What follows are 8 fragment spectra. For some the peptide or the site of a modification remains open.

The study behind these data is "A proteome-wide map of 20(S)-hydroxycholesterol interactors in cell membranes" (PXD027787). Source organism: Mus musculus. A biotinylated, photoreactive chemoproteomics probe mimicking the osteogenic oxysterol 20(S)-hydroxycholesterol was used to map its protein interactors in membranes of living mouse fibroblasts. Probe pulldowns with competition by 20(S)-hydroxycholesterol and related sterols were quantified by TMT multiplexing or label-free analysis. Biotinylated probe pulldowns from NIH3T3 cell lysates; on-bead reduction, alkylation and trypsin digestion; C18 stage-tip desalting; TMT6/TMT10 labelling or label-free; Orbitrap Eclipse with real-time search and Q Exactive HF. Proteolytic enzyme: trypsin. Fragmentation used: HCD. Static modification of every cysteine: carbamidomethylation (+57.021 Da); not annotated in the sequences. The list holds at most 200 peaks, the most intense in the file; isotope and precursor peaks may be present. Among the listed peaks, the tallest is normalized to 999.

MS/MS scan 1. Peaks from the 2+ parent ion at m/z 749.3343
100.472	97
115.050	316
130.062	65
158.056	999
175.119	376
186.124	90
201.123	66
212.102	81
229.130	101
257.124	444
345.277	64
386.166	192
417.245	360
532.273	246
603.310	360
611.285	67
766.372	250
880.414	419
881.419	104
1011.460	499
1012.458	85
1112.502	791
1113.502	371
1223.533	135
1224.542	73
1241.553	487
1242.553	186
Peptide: [+43.0058]-NVETMNYADIER - 90%
Mods: carbamylation on the N-terminus
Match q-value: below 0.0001
Protein: Dihydrolipoyllysine-residue succinyltransferase component of 2-oxoglutarate dehydrogenase complex, mitochondrial (Dlst, Q9D2G2)
Measured neutral mass: 1496.654 Da
Stretches of unproven order: I10-E11
Peak annotations:
  130.062 a1
  158.056 b1
  175.119 y1
  229.130 a2
  257.124 b2
  386.166 b3
  417.245 y3
  532.273 y4
  603.310 y5
  766.372 y6
  880.414 y7
  881.419 y7 isotope
  1011.460 y8
  1012.458 y8 isotope
  1112.502 y9
  1113.502 y9 isotope
  1223.533 y10-H2O
  1224.542 y10-H2O isotope
  1241.553 y10
  1242.553 y10 isotope

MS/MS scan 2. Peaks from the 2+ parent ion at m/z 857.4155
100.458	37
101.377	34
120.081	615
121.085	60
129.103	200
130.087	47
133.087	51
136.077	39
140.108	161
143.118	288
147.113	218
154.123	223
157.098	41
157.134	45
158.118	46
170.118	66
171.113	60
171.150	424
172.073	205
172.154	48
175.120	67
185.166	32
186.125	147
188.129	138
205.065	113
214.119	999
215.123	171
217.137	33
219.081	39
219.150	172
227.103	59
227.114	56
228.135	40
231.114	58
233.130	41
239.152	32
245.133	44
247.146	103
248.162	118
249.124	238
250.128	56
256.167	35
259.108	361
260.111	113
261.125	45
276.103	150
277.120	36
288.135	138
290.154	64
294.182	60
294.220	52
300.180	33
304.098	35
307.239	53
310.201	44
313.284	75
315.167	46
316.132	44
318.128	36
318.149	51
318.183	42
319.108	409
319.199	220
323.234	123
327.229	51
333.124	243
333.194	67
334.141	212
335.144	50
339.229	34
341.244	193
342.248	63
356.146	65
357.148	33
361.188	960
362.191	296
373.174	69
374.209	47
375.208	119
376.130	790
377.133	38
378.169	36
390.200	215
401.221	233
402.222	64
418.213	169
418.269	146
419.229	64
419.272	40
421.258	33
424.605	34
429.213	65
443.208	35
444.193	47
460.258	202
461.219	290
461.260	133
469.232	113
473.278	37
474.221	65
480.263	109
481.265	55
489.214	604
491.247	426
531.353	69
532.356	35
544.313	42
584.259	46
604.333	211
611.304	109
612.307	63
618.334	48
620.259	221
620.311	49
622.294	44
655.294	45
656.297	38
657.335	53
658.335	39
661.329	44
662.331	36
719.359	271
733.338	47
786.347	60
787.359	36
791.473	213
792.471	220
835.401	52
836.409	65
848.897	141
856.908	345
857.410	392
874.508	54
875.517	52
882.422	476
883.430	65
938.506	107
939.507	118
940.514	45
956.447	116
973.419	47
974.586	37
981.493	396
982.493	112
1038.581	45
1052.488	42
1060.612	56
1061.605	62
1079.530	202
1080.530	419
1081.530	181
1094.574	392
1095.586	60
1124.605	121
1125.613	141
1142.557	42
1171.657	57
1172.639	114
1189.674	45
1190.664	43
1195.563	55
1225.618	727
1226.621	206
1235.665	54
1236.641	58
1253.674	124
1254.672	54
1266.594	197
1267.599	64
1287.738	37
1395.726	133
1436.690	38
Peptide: [+43.0058]-GAM[+15.9949]GIMLVYDITNEK - 90%
Mods: carbamylation on the N-terminus and oxidation on M3
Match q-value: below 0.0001
Measured neutral mass: 1712.816 Da
Stretches of unproven order: G1-A2, N13-E14
Peak annotations:
  129.103 y1-H2O
  130.087 y1-NH3
  136.077 immonium Y
  147.113 y1
  172.073 b2
  276.103 AM[+15.9949]G internal
  318.149 M[+15.9949]GI internal
  319.108 b3
  373.174 y3-NH3
  376.130 b4
  377.133 b4 isotope
  378.169 VYD internal
  390.200 y3
  461.219 a5
  474.221 y4-NH3
  489.214 b5
  491.247 y4
  604.333 y5
  620.259 b6
  719.359 y6
  733.338 b7
  848.897 precursor-NH3 2+
  857.410 precursor 2+
  882.422 y7
  883.430 y7 isotope
  981.493 y8
  982.493 y8 isotope
  1094.574 y9
  1095.586 y9 isotope
  1225.618 y10
  1226.621 y10 isotope
  1395.726 y12

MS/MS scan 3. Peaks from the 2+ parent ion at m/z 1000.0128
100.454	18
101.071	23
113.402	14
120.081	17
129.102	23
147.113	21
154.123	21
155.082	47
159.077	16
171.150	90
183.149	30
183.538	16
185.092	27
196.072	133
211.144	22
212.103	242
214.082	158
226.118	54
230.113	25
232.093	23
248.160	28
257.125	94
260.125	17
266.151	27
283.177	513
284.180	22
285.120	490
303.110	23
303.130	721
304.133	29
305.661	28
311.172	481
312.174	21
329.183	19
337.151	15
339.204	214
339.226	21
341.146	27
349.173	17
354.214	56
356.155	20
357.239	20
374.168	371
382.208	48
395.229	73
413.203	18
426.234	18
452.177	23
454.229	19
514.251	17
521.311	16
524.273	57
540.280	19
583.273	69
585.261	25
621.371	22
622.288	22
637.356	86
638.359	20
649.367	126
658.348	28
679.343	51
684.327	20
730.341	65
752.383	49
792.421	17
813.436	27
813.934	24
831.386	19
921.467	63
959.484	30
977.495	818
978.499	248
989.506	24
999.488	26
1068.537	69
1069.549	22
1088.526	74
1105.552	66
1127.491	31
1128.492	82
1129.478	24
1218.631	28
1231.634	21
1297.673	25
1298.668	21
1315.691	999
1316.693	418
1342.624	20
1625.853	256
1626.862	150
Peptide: [+43.0058]-TSAAPGGVPLQPQDLEFTK - 90%
Mods: carbamylation on the N-terminus
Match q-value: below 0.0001
Protein: Cytochrome b-c1 complex subunit 2, mitochondrial (Uqcrc2, Q9DB77)
Measured neutral mass: 1998.011 Da
Stretches of unproven order: T1-S2, P5-G7, P12-Q13
Peak annotations:
  101.071 immonium Q
  120.081 immonium F
  129.102 y1-H2O
  147.113 y1
  155.082 PG internal
  159.077 SA internal
  183.149 PL-CO internal
  211.144 PL internal
  212.103 PGG internal
  214.082 b2-H2O
  226.118 QP internal
  230.113 SAA internal
  232.093 b2
  248.160 y2
  285.120 b3-H2O
  303.130 b3
  304.133 b3 isotope
  311.172 PGGV internal
  312.174 PGGV internal isotope
  339.204 PLQ internal
  341.146 PQD internal
  356.155 b4-H2O
  374.168 b4
  395.229 y3
  454.229 PQDL internal
  521.311 PGGVPL internal
  524.273 y4
  583.273 PQDLE internal
  585.261 b7
  637.356 y5
  638.359 y5 isotope
  658.348 y11 2+
  679.343 PLQPQD internal
  684.327 b8
  730.341 PQDLEF internal
  752.383 y6
  813.436 y15 2+
  813.934 y15 2+ isotope
  959.484 y8-H2O
  977.495 y8
  978.499 y8 isotope
  1088.526 y9-NH3
  1105.552 y9
  1218.631 y10
  1297.673 y11-H2O
  1298.668 y11-H2O isotope
  1315.691 y11
  1316.693 y11 isotope
  1625.853 y15
  1626.862 y15 isotope

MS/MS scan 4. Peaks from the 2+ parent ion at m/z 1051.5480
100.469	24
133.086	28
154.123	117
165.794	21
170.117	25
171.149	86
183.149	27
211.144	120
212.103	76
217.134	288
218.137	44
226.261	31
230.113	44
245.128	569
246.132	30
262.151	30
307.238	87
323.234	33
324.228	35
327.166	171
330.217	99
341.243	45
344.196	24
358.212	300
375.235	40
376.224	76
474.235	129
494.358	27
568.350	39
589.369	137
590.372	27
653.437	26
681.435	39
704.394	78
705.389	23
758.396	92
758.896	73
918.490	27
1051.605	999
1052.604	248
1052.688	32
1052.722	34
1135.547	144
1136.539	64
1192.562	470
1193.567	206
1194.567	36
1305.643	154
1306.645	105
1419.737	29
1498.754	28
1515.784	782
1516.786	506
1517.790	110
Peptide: [+43.0058]-SVPFLPLLGGCVDDTILSR - 90%
Mods: carbamylation on the N-terminus
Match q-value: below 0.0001
Protein: Large ribosomal subunit protein uL10m (Mrpl10, Q3TBW2)
Measured neutral mass: 2101.081 Da
Stretches of unproven order: S1-V2, P6-L7, G10-C11, V12-D13, T15-I16, S18-R19
Peak annotations:
  183.149 LP-CO internal
  211.144 LP internal
  212.103 b2-H2O
  217.134 PF-CO internal
  218.137 PF-CO internal isotope
  230.113 b2
  245.128 PF internal
  246.132 PF internal isotope
  262.151 y2
  324.228 LPL internal
  327.166 b3
  344.196 VPF internal
  358.212 y3-NH3
  375.235 y3
  474.235 b4
  568.350 PFLPL internal
  589.369 y5
  590.372 y5 isotope
  681.435 PFLPLL internal
  704.394 y6
  758.396 y14 2+
  758.896 y14 2+ isotope
  918.490 y8
  1135.547 y10
  1192.562 y11
  1193.567 y11 isotope
  1194.567 y11 2nd isotope
  1305.643 y12
  1306.645 y12 isotope
  1498.754 y14-NH3
  1515.784 y14
  1516.786 y14 isotope
  1517.790 y14 2nd isotope

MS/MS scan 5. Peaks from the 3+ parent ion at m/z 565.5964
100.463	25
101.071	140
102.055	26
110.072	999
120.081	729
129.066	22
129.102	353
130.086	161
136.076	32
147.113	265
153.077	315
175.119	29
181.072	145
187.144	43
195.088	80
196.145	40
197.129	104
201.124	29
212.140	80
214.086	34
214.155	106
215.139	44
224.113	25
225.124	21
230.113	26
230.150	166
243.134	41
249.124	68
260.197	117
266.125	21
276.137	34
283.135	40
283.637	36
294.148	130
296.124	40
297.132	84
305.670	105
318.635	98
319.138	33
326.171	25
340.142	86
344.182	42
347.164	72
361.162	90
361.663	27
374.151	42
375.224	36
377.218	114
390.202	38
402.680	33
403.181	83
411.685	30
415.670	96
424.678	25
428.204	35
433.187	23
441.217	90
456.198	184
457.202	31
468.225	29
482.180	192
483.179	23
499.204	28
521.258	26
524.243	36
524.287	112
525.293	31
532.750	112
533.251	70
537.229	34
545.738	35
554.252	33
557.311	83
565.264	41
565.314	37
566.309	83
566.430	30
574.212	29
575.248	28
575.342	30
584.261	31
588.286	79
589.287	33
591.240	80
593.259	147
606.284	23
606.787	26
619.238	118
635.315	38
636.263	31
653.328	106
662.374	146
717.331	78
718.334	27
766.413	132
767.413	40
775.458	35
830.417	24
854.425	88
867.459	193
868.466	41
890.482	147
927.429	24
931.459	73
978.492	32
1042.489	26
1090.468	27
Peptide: [+43.0058]-HGFNHQTLEFFM[+15.9949]K - 75%
Measured neutral mass: 1693.767 Da
Peak annotations:
  101.071 immonium Q
  102.055 immonium E
  110.072 immonium H
  120.081 immonium F
  129.102 y1-H2O
  130.086 y1-NH3
  147.113 y1
  153.077 a1
  181.072 b1
  187.144 TL-CO internal
  197.129 TL-H2O internal
  215.139 TL internal
  225.124 LE-H2O internal
  230.113 QT internal
  230.150 y2-CH4SO
  243.134 LE internal
  266.125 HQ internal
  276.137 y2-H2O
  294.148 y2
  318.635 b5 2+
  319.138 GFN internal
  326.171 TLE-H2O internal
  344.182 TLE internal
  374.151 b6-NH3 2+
  377.218 y3-CH4SO
  390.202 LEF internal
  424.678 b7-NH3 2+
  433.187 b7 2+
  441.217 y3
  456.198 GFNH internal
  457.202 GFNH internal isotope
  482.180 b4-NH3
  483.179 b4-NH3 isotope
  499.204 b4
  521.258 y8-H2O 2+
  524.287 y4-CH4SO
  525.293 y4-CH4SO isotope
  545.738 b9-NH3 2+
  554.252 b9 2+
  588.286 y4
  589.287 y4 isotope
  619.238 b5-NH3
  636.263 b5
  653.328 y5-CH4SO
  717.331 y5
  718.334 y5 isotope
  766.413 y6-CH4SO
  767.413 y6-CH4SO isotope
  830.417 y6
  867.459 y7-CH4SO
  868.466 y7-CH4SO isotope
  931.459 y7
  1042.489 y8-NH3
  1090.468 b9-NH3

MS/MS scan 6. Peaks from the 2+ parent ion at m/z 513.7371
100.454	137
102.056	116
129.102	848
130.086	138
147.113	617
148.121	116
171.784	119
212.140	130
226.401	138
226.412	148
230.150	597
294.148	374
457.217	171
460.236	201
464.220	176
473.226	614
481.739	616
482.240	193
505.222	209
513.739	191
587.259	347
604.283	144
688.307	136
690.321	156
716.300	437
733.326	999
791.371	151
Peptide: [+43.0058]-RQEFEM[+15.9949]K - 85%
Mods: carbamylation on the N-terminus and oxidation on M6
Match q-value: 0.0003
Protein: Alpha-2-macroglobulin (A2M, Q7SIH1)
Measured neutral mass: 1025.460 Da
Stretches of unproven order: R1-E3
Peak annotations:
  102.056 immonium E
  129.102 y1-H2O
  130.086 y1-NH3
  147.113 y1
  230.150 y2-CH4SO
  294.148 y2
  457.217 b3
  481.739 precursor-CH4SO 2+
  482.240 precursor-CH4SO 2+ isotope
  505.222 precursor-NH3 2+
  513.739 precursor 2+
  587.259 b4-NH3
  604.283 b4
  716.300 b5-NH3
  733.326 b5

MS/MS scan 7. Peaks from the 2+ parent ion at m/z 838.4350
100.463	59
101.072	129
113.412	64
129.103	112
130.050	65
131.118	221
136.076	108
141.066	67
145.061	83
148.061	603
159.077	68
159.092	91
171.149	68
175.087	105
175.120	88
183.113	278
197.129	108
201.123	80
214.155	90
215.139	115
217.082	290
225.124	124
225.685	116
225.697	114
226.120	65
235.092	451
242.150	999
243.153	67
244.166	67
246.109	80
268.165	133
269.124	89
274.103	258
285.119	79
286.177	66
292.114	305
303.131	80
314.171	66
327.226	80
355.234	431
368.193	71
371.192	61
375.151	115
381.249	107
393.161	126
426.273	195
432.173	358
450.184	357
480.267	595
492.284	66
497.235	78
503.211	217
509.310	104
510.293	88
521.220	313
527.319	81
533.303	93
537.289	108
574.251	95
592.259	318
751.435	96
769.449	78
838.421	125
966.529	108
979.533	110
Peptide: LQLATLEAGSVAAGTGSE with an M+1 precursor - 99%
Mods: none
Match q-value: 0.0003
Protein: Transmembrane protein 238 (Tmem238, A9JSM3)
Measured neutral mass: 1674.855 Da (M+1 peak)
Stretches of unproven order: L1-Q2, L6-E7, A8-V11
Peak annotations:
  101.072 immonium Q
  130.050 y1-H2O
  141.066 GT-H2O internal
  145.061 GS internal
  148.061 y1
  159.077 GT internal
  197.129 TL-H2O internal
  214.155 a2
  215.139 TL internal
  217.082 y2-H2O
  225.124 b2-NH3
  235.092 y2
  242.150 b2
  243.153 b2 isotope
  246.109 TGS internal
  268.165 LAT-H2O internal
  274.103 y3-H2O
  286.177 LAT internal
  292.114 y3
  303.131 GTGS internal
  314.171 LEA internal
  355.234 b3
  371.192 LEAG internal
  375.151 y4-H2O
  393.161 y4
  426.273 b4
  432.173 y5-H2O
  450.184 y5
  503.211 y6-H2O
  509.310 b5-H2O
  510.293 b5-NH3
  521.220 y6
  527.319 b5
  574.251 y7-H2O
  592.259 y7
  751.435 b7-H2O
  769.449 b7
  966.529 b10-H2O

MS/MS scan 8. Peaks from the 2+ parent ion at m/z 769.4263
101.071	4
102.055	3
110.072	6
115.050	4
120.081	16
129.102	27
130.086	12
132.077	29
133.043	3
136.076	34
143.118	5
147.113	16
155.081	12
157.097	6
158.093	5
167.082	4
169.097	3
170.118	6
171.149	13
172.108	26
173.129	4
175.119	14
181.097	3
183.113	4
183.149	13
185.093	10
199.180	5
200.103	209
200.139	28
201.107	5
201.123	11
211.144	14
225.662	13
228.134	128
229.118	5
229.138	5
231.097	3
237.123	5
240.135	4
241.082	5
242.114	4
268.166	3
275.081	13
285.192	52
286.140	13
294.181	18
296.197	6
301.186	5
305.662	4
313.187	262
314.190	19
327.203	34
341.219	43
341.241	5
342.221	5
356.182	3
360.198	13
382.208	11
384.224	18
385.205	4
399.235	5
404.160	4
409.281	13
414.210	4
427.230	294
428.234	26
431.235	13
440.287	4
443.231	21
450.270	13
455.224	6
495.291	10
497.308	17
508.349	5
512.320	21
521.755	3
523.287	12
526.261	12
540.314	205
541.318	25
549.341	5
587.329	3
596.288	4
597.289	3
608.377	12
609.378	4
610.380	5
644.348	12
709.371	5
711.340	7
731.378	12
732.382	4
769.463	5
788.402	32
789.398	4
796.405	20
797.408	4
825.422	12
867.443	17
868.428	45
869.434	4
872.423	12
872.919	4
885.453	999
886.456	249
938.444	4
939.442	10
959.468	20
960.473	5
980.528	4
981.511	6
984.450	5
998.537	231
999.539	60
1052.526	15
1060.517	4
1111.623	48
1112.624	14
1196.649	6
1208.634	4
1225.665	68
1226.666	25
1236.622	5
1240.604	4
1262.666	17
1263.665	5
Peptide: [+43.0058]-GVINIIPGSGGVAGQR - 90%
Mods: carbamylation on the N-terminus
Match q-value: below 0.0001
Protein: Mitochondrial 10-formyltetrahydrofolate dehydrogenase (Aldh1l2, Q8K009)
Measured neutral mass: 1536.838 Da
Stretches of unproven order: G1-V2, G11-V12, G14-Q15
Peak annotations:
  101.071 immonium Q
  115.050 GG internal
  129.102 GV-CO internal
  155.081 PG internal
  157.097 GV internal
  158.093 y1-NH3
  172.108 a2
  175.119 y1
  183.149 IP-CO internal
  200.103 b2
  200.139 IN-CO internal
  201.107 b2 isotope
  211.144 IP internal
  228.134 IN internal
  229.138 IN internal isotope
  242.114 PGS internal
  268.166 IPG internal
  285.192 a3
  313.187 b3
  314.190 b3 isotope
  327.203 VIN internal
  341.219 INI internal
  342.221 INI internal isotope
  360.198 y3
  399.235 a4
  414.210 y4-NH3
  427.230 b4
  428.234 b4 isotope
  431.235 y4
  440.287 VINI internal
  443.231 y10 2+
  455.224 PGSGGV internal
  512.320 a5
  523.287 b5-NH3
  540.314 b5
  541.318 b5 isotope
  587.329 y6
  644.348 y7
  731.378 y8
  732.382 y8 isotope
  788.402 y9
  867.443 y10-H2O
  868.428 y10-NH3
  869.434 y10-NH3 isotope
  885.453 y10
  886.456 y10 isotope
  980.528 y11-H2O
  981.511 y11-NH3
  998.537 y11
  999.539 y11 isotope
  1111.623 y12
  1112.624 y12 isotope
  1208.634 y13-NH3
  1225.665 y13
  1226.666 y13 isotope